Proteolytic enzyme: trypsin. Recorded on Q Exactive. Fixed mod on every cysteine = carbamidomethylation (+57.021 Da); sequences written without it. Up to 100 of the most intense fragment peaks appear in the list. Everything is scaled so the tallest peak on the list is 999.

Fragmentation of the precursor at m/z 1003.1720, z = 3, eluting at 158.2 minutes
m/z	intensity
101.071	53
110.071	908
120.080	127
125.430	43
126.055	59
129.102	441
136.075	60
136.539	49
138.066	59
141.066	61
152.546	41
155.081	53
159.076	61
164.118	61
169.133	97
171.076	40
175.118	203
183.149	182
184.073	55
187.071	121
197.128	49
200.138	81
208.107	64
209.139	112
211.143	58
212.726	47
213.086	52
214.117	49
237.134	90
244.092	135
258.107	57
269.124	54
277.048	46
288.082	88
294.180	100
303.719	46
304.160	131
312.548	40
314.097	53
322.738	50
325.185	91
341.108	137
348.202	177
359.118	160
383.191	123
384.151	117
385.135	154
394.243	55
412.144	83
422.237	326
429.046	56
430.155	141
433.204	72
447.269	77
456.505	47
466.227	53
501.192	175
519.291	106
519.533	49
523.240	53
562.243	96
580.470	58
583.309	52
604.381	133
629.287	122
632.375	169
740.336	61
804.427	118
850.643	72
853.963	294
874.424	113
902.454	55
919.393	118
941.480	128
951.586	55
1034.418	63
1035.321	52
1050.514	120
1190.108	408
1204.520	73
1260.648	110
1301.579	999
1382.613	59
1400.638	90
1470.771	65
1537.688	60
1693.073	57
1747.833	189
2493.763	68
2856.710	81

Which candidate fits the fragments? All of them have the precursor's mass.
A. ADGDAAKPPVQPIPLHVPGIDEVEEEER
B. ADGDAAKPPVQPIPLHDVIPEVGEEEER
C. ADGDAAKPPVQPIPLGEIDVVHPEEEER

Option A: ADGDAAKPPVQPIPLHVPGIDEVEEEER. Matched b and y ions by option: 24 for A, 19 for B and 17 for C.

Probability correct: 99%
Explained peaks:
175.118  y_1
304.160  y_2
433.204  y_3
562.243  y_4
919.393  y_7
1034.418  y_8
1204.520  y_10
1301.579  y_11
1400.638  y_12
1537.688  y_13
1747.833  y_15
874.424  y_15^2
1190.108  y_21^2
187.071  b_2
244.092  b_3
359.118  b_4
430.155  b_5
501.192  b_6
629.287  b_7
1050.514  b_11
1260.648  b_13
1470.771  b_15
804.427  b_16^2
853.963  b_17^2
341.108  b_4-H2O
412.144  b_5-H2O
159.076  a_2
155.081  int. PG
169.133  int. PV-CO
183.149  int. PI-CO
197.128  int. PV
200.138  int. AK
209.139  int. HV-CO
211.143  int. PI
237.134  int. HV
258.107  int. DAA
288.082  int. DGD
294.180  int. PPV
325.185  int. PVQ
348.202  int. PLH
383.191  int. PGID
394.243  int. AKPP
422.237  int. PPVQ
447.269  int. PLHV
519.291  int. PPVQP
632.375  int. PPVQPI
101.071  immonium Q
110.071  immonium H